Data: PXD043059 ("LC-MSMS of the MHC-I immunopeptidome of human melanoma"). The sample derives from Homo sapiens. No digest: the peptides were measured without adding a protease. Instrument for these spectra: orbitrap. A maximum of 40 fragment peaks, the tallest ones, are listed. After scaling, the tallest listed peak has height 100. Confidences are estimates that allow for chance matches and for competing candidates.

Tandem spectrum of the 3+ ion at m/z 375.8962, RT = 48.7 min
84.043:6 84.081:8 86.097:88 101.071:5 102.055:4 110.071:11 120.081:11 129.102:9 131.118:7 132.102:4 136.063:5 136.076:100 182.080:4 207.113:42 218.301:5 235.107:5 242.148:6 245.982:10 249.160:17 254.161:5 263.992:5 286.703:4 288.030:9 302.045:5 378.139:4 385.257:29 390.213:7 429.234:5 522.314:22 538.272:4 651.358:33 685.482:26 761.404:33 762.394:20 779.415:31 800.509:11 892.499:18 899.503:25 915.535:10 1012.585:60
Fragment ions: 84.081 (K-NH3 immonium); 86.097 (L/I immonium); 132.102 (y(1)); 286.703 (y(4)++); 685.482 (y(5)); 800.509 (y(6)); 915.535 (y(7)); 1012.585 (y(8))
Peptide: IPDDLRKRL [firm]
Formula: C49H88N16O14
Explained intensity: 30%
Bonds covered: 6 of 8
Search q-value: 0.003
Protein match: Peroxisomal ATPase PEX1 (PEX1, O43933)
Order not shown by the fragments: R6-R8